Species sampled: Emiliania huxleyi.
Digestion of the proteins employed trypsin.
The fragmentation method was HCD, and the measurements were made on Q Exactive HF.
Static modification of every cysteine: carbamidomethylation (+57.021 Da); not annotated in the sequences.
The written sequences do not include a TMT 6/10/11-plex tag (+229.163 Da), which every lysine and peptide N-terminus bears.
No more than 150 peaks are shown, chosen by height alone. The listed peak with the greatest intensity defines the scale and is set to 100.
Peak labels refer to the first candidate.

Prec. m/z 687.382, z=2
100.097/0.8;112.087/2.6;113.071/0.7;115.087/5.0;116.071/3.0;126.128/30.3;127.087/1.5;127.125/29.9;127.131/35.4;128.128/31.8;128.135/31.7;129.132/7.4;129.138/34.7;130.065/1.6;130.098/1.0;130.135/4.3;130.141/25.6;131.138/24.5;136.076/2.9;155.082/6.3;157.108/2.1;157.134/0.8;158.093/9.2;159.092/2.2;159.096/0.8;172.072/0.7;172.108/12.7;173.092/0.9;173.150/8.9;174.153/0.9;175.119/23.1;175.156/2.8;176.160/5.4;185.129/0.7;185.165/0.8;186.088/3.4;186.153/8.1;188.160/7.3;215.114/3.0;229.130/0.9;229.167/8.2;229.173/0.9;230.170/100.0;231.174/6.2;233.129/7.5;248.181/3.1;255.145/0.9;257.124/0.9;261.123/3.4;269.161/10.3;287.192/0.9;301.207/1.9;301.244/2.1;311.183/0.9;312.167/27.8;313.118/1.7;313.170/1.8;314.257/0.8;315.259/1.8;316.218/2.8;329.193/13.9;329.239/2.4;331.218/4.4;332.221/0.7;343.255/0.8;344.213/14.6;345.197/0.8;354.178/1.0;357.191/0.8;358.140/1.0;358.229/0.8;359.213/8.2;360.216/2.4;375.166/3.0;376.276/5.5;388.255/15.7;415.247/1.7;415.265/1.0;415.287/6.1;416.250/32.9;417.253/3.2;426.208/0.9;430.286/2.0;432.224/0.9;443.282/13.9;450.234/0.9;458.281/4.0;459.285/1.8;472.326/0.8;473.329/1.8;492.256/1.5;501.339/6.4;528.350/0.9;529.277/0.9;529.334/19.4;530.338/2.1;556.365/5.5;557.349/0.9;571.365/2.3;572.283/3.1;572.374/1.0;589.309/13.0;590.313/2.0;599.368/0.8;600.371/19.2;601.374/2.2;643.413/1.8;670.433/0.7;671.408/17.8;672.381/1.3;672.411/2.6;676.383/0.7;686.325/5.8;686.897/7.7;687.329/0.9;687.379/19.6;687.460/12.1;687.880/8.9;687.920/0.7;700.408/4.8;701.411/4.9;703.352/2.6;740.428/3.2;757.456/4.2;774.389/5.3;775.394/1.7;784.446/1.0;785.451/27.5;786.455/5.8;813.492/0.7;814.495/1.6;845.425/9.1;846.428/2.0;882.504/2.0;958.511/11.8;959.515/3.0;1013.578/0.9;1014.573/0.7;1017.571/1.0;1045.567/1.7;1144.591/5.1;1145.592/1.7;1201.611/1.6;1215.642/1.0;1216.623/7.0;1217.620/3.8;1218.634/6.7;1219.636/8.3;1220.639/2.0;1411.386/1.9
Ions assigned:
- y1 +R, 175.119
- y3 +PG, 329.193
- y4 +Y, 492.256
- y5 +P, 589.309
- y6 +N, 703.352
- y7 +A, 774.389
- y8 +A, 845.425
- y9 +I, 958.511
- b1 +W, 416.250
- b2 +I, 529.334
- b3 +A, 600.371
- b4 +A, 671.408
- b5 +N, 785.451
- b6 +P, 882.504
- b7 +Y, 1045.567
- y1-H2O, 157.108
- y1-NH3, 158.093
- y2-NH3, 215.114
- y3-H2O, 311.183
- y3-NH3, 312.167
- y5-NH3, 572.283
- a1, 388.255
- a2, 501.339
- a4, 643.413
- a5, 757.456
- a7, 1017.571
- p 2+, 687.379
- internal PG-CO, 127.087
- internal PG, 155.082
- internal IA-CO, 157.134
- internal IA, 185.129
- internal AN, 186.088
- internal PY-CO, 233.129
- internal AAN, 257.124
- internal PY, 261.123
- internal AANP, 354.178
- internal NPY, 375.166
- imm R-NH3, 112.087
- imm Y, 136.076
- imm W, 159.092
- intact tag, 230.170
- reporter ion, 126.128
- reporter ion, 127.125
- reporter ion, 127.131
- reporter ion, 128.128
- reporter ion, 128.135
- reporter ion, 129.132
- reporter ion, 129.138
- reporter ion, 130.135
- reporter ion, 130.141
- reporter ion, 131.138
- y1-NH3 isotope, 159.096
- intact tag isotope, 231.174
- y3-NH3 isotope, 313.170
- b1 isotope, 417.253
- b2 isotope, 530.338
- y5 isotope, 590.313
- b3 isotope, 601.374
- b4 isotope, 672.411
- p 2+ isotope, 687.880
- y7 isotope, 775.394
- b5 isotope, 786.455
- y8 isotope, 846.428
- y9 isotope, 959.515
Ranked matches:
- WIAANPYPGR (99%)
PTMs: only the fixed ones | Chemical formula: C62[13C]4H97N16[15N]O15 | Calculated monoisotopic mass: 1372.7455 Da | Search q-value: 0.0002 | Residues whose order the peaks leave open: P8-G9